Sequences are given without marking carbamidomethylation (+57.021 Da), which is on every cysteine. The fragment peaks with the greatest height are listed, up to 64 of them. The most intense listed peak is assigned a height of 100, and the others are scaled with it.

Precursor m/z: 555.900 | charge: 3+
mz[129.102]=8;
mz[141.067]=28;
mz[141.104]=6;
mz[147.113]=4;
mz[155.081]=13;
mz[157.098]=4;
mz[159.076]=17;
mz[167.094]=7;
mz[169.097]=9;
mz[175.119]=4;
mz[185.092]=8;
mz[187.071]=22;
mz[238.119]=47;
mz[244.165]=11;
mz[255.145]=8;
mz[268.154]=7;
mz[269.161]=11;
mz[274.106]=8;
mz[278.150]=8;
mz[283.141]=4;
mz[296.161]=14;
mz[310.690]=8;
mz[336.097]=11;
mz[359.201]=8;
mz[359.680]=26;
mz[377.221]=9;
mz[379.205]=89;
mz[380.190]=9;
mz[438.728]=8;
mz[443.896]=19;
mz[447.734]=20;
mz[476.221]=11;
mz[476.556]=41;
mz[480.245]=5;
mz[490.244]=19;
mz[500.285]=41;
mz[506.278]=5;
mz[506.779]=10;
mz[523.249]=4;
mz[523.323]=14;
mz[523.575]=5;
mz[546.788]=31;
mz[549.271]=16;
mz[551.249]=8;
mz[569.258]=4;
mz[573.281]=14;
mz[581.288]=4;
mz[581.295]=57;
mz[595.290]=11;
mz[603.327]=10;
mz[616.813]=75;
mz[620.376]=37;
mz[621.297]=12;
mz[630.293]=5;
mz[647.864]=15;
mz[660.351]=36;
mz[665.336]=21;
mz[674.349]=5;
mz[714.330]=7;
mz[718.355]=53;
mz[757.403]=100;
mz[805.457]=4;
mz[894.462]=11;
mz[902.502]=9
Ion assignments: 141.067 (b2-H3PO4), 155.081 (PG internal), 157.098 (SP-CO internal), 169.097 (AP internal), 175.119 (y1), 185.092 (SP internal), 238.119 (b3-H3PO4), 255.145 (y2-NH3), 336.097 (b3), 359.201 (y3), 379.205 (y7²⁺), 438.728 (y8-H2O²⁺), 447.734 (y8²⁺), 476.556 (y13³⁺), 490.244 (y4), 546.788 (y10²⁺), 581.295 (y11-H3PO4²⁺), 603.327 (y5), 616.813 (y12-H3PO4²⁺), 660.351 (y6), 665.336 (y13-H3PO4²⁺), 714.330 (y13²⁺), 757.403 (y7), 894.462 (y8)
Candidate peptides: {"S[Phospho]APAS[Phospho]PTHPGLMSPR": "secure"}
Modified residues: phosphorylation on S1 and phosphorylation on S5; Bonds covered: 10 of 14; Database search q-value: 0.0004; Residues the ladder does not order: S1-A2, A4-S5, P6-T7, S13-P14

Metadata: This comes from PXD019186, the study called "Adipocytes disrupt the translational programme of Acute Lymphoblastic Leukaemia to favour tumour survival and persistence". Species of origin: Homo sapiens. Sample details: strain: Nalm-6; material: leukaemia cells isolated from co-culture; health: acute lymphoblastic leukaemia; medium: RPMI 1640 with 10% FBS; extract: phosphopeptides (TiO2 enrichment). The digesting enzyme was trypsin. MS used: Q Exactive.